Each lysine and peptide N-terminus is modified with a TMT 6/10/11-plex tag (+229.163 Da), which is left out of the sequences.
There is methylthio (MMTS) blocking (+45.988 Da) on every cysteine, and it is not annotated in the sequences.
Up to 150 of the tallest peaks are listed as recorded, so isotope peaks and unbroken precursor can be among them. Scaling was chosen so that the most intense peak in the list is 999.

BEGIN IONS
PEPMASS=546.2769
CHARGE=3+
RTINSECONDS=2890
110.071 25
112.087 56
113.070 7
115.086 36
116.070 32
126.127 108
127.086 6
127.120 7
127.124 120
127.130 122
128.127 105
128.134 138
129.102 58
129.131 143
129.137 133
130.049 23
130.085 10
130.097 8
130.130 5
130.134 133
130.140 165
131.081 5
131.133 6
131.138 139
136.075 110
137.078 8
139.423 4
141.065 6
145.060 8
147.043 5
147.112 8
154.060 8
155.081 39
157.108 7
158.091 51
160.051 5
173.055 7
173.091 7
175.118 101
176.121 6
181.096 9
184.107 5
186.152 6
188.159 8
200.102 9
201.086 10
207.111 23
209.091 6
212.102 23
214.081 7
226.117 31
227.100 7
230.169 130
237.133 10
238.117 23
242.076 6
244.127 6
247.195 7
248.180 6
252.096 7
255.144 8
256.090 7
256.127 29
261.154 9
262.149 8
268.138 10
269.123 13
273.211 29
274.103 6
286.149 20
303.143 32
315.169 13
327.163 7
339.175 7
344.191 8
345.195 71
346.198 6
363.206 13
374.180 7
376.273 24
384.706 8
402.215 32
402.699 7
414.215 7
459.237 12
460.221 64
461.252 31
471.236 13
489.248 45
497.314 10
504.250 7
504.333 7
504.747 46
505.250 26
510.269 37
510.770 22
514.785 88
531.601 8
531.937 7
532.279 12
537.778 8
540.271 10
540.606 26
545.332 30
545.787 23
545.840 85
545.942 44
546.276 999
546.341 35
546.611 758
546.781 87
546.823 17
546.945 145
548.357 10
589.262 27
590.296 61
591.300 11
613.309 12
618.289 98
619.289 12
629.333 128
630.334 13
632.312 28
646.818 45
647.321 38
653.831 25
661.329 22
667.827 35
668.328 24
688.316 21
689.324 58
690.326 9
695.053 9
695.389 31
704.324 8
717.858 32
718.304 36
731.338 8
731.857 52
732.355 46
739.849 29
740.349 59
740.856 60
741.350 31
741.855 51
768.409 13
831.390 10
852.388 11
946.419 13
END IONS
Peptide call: DGSEAYRPGTAQR 99%
Elemental formula: C65[13C]4H110N21[15N]O24; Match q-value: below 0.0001; Source protein: Serine/threonine-protein kinase MARK1 (Mark1, O08678); Neutral mass: 1635.809 Da; Stretches of unproven order: G9-T10
Peak labels: 175.12 y1+, 532.28 y5+, 629.33 y6+, 315.17 y6++, 510.27 y9++, 646.82 y12++, 345.20 b1+, 402.22 b2+, 489.25 b3+, 618.29 b4+, 689.32 b5+, 852.39 b6+, 504.75 b7++, 632.31 b10++, 667.83 b11++, 731.86 b12++, 157.11 y1-H2O+, 158.09 y1-NH3+, 286.15 y2-NH3+, 768.41 y7-NH3+, 384.71 y7-NH3++, 471.24 b3-H2O+, 461.25 a3+, 590.30 a4+, 661.33 a5+, 540.27 parent-H2O+++, 540.61 parent-NH3+++, 546.28 parent+++, 127.09 internal PG-CO, 145.06 internal GS, 155.08 internal PG, 173.09 internal TA, 200.10 internal AQ, 201.09 internal EA, 238.12 internal PGT-H2O, 256.09 internal GSE-H2O, 256.13 internal PGT, 274.10 internal GSE, 327.16 internal PGTA, 112.09 imm. R-NH3, 136.08 imm. Y, 230.17 tag ion, 126.13 tag reporter, 127.12 tag reporter, 127.12 tag reporter, 127.13 tag reporter, 128.13 tag reporter, 128.13 tag reporter, 129.13 tag reporter, 129.14 tag reporter, 130.13 tag reporter, 130.13 tag reporter, 130.14 tag reporter, 131.13 tag reporter, 131.14 tag reporter, 137.08 imm. Y isotope, 176.12 y1+ isotope, 346.20 b1+ isotope, 505.25 b7++ isotope, 510.77 y9++ isotope, 546.61 parent+++ isotope, 546.95 parent+++ 2nd isotope, 591.30 a4+ isotope, 619.29 b4+ isotope, 630.33 y6+ isotope, 647.32 y12++ isotope, 668.33 b11++ isotope, 690.33 b5+ isotope, 732.36 b12++ isotope

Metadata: Organisms in this study: Mus musculus and Rattus norvegicus. Protein digestion was performed with trypsin. Instrument used: Q Exactive HF.